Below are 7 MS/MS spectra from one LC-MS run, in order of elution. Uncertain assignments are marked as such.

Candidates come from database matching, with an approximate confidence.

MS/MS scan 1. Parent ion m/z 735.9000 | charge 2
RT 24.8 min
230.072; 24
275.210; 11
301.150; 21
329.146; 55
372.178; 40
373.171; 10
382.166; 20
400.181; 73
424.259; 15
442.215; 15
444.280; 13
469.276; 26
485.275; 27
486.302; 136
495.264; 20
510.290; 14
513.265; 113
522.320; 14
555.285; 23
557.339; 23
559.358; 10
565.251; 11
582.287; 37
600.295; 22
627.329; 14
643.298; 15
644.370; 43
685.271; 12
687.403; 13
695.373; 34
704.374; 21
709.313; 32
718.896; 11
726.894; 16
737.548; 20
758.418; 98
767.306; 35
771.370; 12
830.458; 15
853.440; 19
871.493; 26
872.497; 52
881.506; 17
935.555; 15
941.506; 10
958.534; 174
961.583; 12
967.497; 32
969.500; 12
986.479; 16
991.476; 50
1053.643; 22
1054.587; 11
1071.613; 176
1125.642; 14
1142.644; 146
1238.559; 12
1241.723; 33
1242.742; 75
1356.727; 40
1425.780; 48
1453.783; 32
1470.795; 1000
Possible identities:
1. N[Deamidated]NVALSLNSAPNKK | 55%
2. NN[Deamidated]VALSLNSAPNKK | 40%
Positional isomers that this scan does not fully resolve.
Assignments, taking the likeliest candidate: y(2) 275.210; a(3) 301.150; b(3) 329.146; b(4)-H2O 382.166; b(4) 400.181; y(4)-NH3 469.276; y(4) 486.302; b(5)-H2O 495.264; b(5) 513.265; y(5) 557.339; b(6)-H2O 582.287; b(6) 600.295; y(6) 644.370; b(7)-H2O 695.373; precursor-H2O^2 726.894; y(7) 758.418; y(8) 871.493; y(9)-NH3 941.506; y(9) 958.534; b(10)-H2O 967.497; y(10)-NH3 1054.587; y(10) 1071.613; y(11)-NH3 1125.642; y(11) 1142.644; y(12) 1241.723; precursor 1470.795

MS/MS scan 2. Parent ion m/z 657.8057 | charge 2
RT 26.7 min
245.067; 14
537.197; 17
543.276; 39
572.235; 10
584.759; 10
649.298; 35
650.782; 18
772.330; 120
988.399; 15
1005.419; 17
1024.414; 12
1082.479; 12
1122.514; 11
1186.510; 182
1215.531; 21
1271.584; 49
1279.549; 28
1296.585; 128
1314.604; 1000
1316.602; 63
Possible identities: unknown

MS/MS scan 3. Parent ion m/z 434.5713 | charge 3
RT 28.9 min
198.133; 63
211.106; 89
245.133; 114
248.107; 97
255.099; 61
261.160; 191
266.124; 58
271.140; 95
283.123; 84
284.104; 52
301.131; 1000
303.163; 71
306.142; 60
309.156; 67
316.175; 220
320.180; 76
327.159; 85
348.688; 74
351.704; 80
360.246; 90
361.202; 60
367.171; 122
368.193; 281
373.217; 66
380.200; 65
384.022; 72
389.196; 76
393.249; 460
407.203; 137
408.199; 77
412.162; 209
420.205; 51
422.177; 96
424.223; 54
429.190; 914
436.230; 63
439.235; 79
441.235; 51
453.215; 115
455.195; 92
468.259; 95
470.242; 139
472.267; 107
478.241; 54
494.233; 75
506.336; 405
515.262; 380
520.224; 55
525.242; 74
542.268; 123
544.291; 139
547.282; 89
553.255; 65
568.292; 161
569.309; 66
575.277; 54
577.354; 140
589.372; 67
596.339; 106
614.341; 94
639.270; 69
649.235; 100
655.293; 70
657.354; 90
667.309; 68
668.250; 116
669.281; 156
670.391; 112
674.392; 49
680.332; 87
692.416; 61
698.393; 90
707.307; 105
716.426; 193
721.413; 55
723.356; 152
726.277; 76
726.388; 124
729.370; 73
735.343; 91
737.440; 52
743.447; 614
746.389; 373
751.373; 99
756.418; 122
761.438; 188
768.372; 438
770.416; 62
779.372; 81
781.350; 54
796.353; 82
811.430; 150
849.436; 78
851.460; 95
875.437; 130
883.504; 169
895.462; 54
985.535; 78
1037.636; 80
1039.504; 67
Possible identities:
1. YHQINS[Dehydrated]ALFVK | 85%
2. other | 15%
Assignments: b(2)-H2O 283.123; b(2) 301.131; int(INS[Dehydrated]A) 368.193; y(3) 393.249; b(3)-NH3 412.162; b(3) 429.190; y(4) 506.336; b(9)-NH3 1039.504

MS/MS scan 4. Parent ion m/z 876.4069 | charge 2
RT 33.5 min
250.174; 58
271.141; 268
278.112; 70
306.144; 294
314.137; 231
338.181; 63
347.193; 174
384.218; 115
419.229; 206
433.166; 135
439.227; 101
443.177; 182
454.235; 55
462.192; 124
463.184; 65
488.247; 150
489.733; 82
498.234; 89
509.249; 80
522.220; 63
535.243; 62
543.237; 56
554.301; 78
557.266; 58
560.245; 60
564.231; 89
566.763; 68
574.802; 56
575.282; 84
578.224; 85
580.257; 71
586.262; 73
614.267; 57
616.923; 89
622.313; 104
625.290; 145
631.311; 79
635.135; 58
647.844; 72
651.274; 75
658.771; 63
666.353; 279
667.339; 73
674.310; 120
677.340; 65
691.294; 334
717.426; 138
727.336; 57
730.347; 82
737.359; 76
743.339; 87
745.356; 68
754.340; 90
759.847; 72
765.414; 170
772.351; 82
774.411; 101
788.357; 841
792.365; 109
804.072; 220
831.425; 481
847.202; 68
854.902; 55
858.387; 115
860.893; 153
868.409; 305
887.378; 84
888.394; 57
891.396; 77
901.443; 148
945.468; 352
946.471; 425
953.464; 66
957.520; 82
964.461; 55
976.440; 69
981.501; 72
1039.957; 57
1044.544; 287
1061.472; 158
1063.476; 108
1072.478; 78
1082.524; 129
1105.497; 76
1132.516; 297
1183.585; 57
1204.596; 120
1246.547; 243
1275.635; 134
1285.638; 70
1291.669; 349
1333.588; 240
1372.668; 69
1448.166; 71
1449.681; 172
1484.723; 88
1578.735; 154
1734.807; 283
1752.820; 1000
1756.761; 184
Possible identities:
1. YAALSNAC[Carbamidomethyl]LYEGTYR | 99%
Assignments: b(3) 306.144; y(2) 338.181; b(4) 419.229; y(3) 439.227; b(5)-H2O 488.247; y(9)^2 566.763; y(5) 625.290; y(11)-NH3^2 658.771; b(7)-NH3 674.310; y(6) 788.357; y(7) 901.443; b(9) 964.461; y(8) 1061.472; y(9) 1132.516; y(10) 1246.547; y(11) 1333.588

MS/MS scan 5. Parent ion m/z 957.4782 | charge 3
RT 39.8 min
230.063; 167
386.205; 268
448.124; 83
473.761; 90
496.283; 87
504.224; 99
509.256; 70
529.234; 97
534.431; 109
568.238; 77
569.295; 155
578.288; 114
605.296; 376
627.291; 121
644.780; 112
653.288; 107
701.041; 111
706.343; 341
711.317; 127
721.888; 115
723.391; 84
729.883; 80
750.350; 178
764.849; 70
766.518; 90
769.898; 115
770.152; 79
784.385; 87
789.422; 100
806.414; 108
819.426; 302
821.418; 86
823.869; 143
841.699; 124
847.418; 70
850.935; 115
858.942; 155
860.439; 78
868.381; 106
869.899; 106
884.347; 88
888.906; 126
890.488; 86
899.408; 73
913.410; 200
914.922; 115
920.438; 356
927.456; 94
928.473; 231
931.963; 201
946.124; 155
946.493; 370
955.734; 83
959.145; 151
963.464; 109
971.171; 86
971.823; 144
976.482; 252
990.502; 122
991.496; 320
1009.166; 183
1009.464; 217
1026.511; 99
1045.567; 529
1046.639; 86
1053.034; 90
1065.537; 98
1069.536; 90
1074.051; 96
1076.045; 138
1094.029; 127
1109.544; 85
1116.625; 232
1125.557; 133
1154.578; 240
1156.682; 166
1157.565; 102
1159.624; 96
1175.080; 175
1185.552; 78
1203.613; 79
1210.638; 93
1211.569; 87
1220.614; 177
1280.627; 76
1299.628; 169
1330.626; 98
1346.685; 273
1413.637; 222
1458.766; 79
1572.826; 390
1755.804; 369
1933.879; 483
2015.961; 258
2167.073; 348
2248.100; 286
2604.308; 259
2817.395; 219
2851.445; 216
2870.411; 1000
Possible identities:
1. KFNLSNEIVAN[Deamidated]GGLNGSYATITTADGNK | 75%
2. KFNLSNEIVANGGLN[Deamidated]GSYATITTADGNK | 10%
3. other | 15%
Positional isomers that this scan does not fully resolve.
Assignments, taking the likeliest candidate: b(8)^2 473.761; y(6) 605.296; y(7) 706.343; b(14)^2 729.883; b(16)-H2O^2 806.414; y(8) 819.426; b(17)^2 858.942; b(8)-H2O 928.473; b(18)-NH3^2 931.963; b(8) 946.493; y(10) 991.496; b(20)^2 1026.511; b(9) 1045.567; b(21)-H2O^2 1074.051; b(10) 1116.625; y(11) 1154.578; b(23)-H2O^2 1175.080; b(24)-H2O^2 1210.638; y(13)-H2O 1280.627; b(14) 1458.766; b(15) 1572.826; y(22) 2167.073; b(22)-H2O 2248.100

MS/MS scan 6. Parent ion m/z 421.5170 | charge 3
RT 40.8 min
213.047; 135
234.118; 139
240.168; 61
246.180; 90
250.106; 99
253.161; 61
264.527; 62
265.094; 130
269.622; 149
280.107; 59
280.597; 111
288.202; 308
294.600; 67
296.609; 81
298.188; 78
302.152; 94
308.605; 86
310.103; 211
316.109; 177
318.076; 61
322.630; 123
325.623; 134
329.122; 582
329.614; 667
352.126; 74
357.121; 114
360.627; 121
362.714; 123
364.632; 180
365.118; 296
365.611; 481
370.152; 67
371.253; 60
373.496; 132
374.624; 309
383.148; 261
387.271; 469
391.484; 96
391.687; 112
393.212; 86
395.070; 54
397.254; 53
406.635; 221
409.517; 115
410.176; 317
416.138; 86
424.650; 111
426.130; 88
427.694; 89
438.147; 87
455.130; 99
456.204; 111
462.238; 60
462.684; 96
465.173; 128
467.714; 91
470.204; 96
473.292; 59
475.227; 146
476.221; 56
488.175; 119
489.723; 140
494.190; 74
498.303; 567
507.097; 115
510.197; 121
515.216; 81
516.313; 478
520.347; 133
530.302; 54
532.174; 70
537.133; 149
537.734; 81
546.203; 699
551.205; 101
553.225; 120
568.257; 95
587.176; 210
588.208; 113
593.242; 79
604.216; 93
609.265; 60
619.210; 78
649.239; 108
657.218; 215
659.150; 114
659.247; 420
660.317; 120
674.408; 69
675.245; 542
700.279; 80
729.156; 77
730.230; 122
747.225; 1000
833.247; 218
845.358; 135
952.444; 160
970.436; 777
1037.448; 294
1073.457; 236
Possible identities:
1. EYGMIDEVLR with a calcium ion in place of two protons (+37.947 Da) (unlocalised) | 90%
Assignments: y(2) 288.202; int(GMI) 302.152; y(3) 387.271; y(6)^2 391.687; y(4)-H2O 498.303; y(4) 516.313; b(6) 747.225; y(8) 970.436

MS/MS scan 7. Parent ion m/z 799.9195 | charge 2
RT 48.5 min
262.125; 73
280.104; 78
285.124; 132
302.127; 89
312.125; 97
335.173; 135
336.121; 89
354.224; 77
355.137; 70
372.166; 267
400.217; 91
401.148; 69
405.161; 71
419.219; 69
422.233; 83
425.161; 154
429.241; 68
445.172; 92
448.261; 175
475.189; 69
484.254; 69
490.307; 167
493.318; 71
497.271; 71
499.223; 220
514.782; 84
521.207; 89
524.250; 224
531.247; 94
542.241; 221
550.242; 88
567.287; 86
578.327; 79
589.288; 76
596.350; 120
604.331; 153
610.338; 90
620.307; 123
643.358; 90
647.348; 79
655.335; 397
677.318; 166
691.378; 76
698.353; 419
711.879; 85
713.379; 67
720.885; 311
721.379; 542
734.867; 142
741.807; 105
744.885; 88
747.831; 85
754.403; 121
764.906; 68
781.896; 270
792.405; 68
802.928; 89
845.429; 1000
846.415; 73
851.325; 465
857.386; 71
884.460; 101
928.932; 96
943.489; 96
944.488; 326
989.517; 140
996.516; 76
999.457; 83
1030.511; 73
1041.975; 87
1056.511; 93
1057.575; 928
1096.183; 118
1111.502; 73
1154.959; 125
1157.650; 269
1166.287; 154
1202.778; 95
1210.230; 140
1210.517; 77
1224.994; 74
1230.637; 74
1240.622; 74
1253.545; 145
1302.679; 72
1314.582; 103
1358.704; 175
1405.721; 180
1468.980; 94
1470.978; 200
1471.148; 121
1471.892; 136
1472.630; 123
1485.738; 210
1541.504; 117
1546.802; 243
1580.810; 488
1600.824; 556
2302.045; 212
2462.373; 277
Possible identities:
1. ASS[Dehydrated]SQVLVFSYIGMK | 20%
2. ASSS[Dehydrated]QVLVFSYIGMK | 15%
3. other | 65%
Positional isomers that this scan does not fully resolve.
Assignments, taking the likeliest candidate: y(3) 335.173; y(4) 448.261; b(6)-H2O 524.250; b(7) 655.335; y(6) 698.353; y(13)-H2O^2 711.879; y(13)^2 720.885; b(8) 754.403; y(7) 845.429; b(9)-NH3 884.460; y(8) 944.488; y(9) 1057.575

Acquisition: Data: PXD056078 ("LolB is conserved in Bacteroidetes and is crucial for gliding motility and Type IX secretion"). The sample material stems from Flavobacterium johnsoniae. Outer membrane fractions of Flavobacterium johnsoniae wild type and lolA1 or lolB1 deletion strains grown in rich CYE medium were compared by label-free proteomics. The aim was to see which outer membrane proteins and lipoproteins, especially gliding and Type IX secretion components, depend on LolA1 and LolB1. Proteolysis was carried out with trypsin. Instrument | timsTOF Pro.